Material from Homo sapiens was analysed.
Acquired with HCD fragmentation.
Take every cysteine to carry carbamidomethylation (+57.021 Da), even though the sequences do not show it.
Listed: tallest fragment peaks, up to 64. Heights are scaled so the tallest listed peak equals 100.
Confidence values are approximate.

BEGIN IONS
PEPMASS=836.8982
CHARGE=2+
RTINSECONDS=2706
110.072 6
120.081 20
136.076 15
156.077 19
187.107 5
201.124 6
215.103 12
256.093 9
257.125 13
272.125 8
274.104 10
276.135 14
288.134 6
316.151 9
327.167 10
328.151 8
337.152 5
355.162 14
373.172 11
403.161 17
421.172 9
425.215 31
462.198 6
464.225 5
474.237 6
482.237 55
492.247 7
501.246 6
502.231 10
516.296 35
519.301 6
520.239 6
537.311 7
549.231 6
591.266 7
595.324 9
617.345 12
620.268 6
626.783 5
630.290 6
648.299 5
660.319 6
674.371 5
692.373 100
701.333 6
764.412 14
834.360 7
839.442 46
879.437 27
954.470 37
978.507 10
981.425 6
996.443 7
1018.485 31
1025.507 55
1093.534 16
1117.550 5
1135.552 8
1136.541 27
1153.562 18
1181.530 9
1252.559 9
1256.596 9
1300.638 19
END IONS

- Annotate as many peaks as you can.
  imm. H 110.072; imm. F 120.081; y1 156.077; a2 187.107; b2 215.103; N(deam)GT-H2O internal 256.093; y2 257.125; b3 272.125; N(deam)GT internal 274.104; FQ internal 276.135; GPAT internal 327.167; b4-H2O 355.162; b4 373.172; N(deam)GTF internal 421.172; y4 425.215; FQAD internal 462.198; y5-H2O 464.225; y5 482.237; a5 492.247; b5-H2O 502.231; b5 520.239; y6 595.324; b6-H2O 630.290; b6 648.299; y7 692.373; b8 834.360; y8 839.442; y9 954.470; b9 981.425; y10 1025.507; y11-H2O 1135.552; y11-NH3 1136.541; y11 1153.562; y12 1300.638

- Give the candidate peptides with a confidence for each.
  VN(deam)GTFQADFPLGPATH
P(correct): 99%

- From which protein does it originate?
  Killer cell immunoglobulin-like receptor 2DL1 (KIR2DL1, P43626), residues 177 to 192 (other genes whose proteins hold it: 4).